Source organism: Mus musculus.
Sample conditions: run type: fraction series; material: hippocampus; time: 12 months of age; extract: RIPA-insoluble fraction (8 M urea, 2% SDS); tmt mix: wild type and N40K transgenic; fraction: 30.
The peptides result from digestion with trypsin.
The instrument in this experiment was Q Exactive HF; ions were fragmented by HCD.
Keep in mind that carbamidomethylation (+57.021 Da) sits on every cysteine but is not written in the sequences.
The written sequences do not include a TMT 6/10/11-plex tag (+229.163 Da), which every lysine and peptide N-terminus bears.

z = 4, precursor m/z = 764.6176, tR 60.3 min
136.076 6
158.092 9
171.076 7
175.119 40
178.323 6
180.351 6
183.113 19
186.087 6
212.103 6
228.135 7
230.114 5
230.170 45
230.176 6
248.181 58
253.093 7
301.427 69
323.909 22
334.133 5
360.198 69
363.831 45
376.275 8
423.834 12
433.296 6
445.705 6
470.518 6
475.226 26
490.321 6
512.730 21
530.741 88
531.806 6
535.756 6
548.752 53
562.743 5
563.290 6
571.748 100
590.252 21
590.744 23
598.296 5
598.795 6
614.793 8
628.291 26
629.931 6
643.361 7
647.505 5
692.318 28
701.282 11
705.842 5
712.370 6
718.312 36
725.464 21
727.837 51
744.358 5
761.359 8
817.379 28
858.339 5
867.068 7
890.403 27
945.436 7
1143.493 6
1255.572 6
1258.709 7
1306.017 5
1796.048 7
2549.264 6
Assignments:
y_1 +R 175.12
y_3 +GQ 360.20
y_4 +D 475.23
y_5 +D 590.25
y_6 +Q 718.31
y_7 +V 817.38
y_8 +Q 945.44
b_3 +HCA 598.30
b_4 +Y 761.36
b_5 +E 890.40
b_5 2+ 445.71
b_7 2+ +HD 571.75
b_8 +I 1255.57
b_8 2+ 628.29
b_9 2+ +Q 692.32
b_10 2+ +A 727.84
y_1-NH3 158.09
y_6-NH3 701.28
b_7-H2O 2+ 562.74
GQ internal 186.09
TQ-H2O internal 212.10
QV internal 228.14
TQ internal 230.11
HD internal 253.09
imm(Y) 136.08
intact tag 230.17
Best candidate: HCAYEHDIQALSTQVQQVQDDGQR
Certainty: 0.99
Elemental formula: C124[13C]4H200N39[15N]O45S | Mass error: -0.1 ppm | From protein: Spectrin beta chain (Sptbn2, Q68FG2) | Location: 1842-1865 | Species: Mus musculus | Measured neutral mass: 3054.441 Da | Order taken from the database: H1-A3, H6-D7, L11-Q16, G22-Q23